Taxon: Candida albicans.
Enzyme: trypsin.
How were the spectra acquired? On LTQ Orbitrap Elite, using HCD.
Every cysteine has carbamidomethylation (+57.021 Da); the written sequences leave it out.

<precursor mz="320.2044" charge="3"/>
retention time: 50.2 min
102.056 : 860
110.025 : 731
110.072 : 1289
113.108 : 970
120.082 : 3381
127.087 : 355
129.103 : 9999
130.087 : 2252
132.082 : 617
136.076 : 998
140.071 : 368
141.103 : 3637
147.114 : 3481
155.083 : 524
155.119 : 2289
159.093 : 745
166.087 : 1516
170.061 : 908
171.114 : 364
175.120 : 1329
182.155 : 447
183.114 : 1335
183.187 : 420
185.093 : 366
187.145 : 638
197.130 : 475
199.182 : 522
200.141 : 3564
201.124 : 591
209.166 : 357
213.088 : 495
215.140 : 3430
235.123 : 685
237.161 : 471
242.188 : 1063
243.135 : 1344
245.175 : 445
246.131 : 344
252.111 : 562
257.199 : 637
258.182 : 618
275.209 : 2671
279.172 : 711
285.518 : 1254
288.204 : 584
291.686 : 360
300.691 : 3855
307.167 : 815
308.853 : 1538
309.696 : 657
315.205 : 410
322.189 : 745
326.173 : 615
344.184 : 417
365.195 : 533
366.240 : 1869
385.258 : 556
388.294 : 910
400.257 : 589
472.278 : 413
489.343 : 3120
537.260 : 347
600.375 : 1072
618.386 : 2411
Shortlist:
- NILETLKK	confident
Elemental formula: C43H79N11O13
Explained intensity: 49%
Taxon: Candida albicans
Observed mass: 957.591 Da
Fragment assignments: immonium E (102.056), y1-H2O (129.103), y1-NH3 (130.087), y1 (147.114), a2 (200.141), y4++ (245.175), y2-H2O (257.199), y2-NH3 (258.182), y2 (275.209), y5-H2O++ (300.691), y5++ (309.696), internal LET-H2O (326.173), internal LET (344.184), y6++ (366.240), y3 (388.294), internal ETLK (472.278), y4 (489.343), y5-H2O (600.375), y5 (618.386)